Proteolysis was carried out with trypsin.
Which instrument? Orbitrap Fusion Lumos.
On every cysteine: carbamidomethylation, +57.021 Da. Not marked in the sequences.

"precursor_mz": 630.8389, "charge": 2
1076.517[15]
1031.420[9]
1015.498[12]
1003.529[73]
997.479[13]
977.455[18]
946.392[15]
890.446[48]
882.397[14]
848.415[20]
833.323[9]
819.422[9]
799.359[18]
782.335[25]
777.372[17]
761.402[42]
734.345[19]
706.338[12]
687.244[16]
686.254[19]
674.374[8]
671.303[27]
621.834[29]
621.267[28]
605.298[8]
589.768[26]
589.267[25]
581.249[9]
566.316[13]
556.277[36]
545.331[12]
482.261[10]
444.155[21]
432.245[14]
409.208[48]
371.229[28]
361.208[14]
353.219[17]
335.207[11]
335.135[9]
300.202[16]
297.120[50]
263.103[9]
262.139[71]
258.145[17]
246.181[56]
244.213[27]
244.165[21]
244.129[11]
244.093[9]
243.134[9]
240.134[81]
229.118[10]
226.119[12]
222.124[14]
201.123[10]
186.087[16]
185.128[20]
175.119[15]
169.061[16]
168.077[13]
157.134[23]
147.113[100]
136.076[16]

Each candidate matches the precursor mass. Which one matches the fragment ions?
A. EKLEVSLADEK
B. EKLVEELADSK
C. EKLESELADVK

C, EKLESELADVK. Matched b and y ions per candidate: 7 for A, 6 for B and 13 for C.

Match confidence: 0.99
Annotated peaks: 147.113 is y1 | 157.134 is internal LA-CO | 185.128 is internal LA | 240.134 is b2-H2O | 243.134 is internal LE | 246.181 is y2 | 258.145 is b2 | 353.219 is b3-H2O | 361.208 is y3 | 371.229 is b3 | 432.245 is y4 | 482.261 is b4-H2O | 545.331 is y5 | 566.316 is y10²⁺ | 621.834 is prec-H2O²⁺ | 674.374 is y6 | 761.402 is y7 | 890.446 is y8 | 997.479 is b9-H2O | 1003.529 is y9 | 1015.498 is b9
Likely co-fragmented peptide: QGQM(ox)QDFFDK, charge 2, m/z 630.27; its peaks: 186.087 is b2 | 262.139 is y2 | 409.208 is y3 | 556.277 is y4 | 671.303 is y5 | 799.359 is y6 | 946.392 is y7